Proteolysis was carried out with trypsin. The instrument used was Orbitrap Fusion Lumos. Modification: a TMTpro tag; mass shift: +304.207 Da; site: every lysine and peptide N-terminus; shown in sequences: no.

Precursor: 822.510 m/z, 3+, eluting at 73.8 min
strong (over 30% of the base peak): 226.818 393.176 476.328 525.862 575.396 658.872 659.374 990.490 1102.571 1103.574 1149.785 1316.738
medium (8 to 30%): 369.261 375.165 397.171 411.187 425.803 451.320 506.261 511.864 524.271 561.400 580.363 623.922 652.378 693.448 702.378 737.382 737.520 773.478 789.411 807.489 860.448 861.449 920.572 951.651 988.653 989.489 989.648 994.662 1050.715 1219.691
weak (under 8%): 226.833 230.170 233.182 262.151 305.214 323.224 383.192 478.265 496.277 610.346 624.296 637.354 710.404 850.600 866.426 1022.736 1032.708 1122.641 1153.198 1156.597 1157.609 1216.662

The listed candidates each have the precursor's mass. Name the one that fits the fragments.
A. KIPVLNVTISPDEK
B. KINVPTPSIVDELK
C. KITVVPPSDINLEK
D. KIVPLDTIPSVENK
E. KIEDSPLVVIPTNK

KITVVPPSDINLEK (C). The b and y ions that match come to 7 for A, 6 for B, 22 for C, 6 for D and 5 for E.

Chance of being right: 0.99
Ions assigned:
ion	m/z
y1	451.320
y2	580.363
y3	693.448
y4	807.489
y5	920.572
y7	1122.641
y8	1219.691
y8^2	610.346
y9	1316.738
y9^2	658.872
b1	737.520
b1^2	369.261
b2	850.600
b2^2	425.803
b3	951.651
b3^2	476.328
b4	1050.715
b4^2	525.862
b5	1149.785
b5^2	575.396
b6^2	623.922
b9^2	773.478
b4-H2O	1032.708
internal-PPSD	397.171
internal-PPSDIN	624.296
intact tag	305.214
y9^2 iso1	659.374